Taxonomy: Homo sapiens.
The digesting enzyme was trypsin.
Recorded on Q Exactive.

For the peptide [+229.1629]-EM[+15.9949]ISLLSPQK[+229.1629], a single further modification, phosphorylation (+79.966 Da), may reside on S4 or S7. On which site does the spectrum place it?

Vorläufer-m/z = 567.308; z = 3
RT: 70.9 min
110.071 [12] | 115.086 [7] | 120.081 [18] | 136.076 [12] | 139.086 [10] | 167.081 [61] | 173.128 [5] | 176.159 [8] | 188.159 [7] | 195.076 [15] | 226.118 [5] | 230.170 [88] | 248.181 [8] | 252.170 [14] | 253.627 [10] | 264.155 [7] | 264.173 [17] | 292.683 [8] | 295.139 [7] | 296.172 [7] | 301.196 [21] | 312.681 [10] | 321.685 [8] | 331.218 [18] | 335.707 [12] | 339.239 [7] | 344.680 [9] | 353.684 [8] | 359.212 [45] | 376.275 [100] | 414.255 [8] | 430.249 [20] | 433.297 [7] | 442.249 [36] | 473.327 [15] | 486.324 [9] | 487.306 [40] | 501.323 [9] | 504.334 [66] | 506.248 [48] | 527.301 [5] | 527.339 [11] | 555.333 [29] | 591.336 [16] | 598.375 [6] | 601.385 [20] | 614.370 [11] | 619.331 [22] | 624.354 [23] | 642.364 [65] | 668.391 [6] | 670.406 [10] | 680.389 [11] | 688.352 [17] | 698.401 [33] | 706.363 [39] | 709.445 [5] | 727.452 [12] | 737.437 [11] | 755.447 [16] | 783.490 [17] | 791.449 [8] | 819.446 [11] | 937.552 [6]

Site assignment: S7 ([+229.1629]-EM[+15.9949]ISLLS[+79.9663]PQK[+229.1629]). There is a fit between b4 at 706.363 and b5 at 819.446 and S7, and none between b4 at 706.363 and b5 at 819.446 and S4.

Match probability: 99%
Labelled peaks: 376.275 y1; 230.170 tag ion; 504.334 y2; 642.364 b4-CH4SO; 506.248 b2; 359.212 b1; 487.306 y2-NH3; 706.363 b4; 442.249 b2-CH4SO; 555.333 b3-CH4SO; 619.331 b3; 301.196 y3++; 601.385 y3; 331.218 a1; 783.490 y5-H3PO4; 688.352 b4-H2O; 591.336 a3; 755.447 b5-CH4SO; 335.707 y4-H3PO4++; 819.446 b5; 670.406 y4-H3PO4; 486.324 y2-H2O; 791.449 a5; 292.683 y3-NH3++; 226.118 PQ internal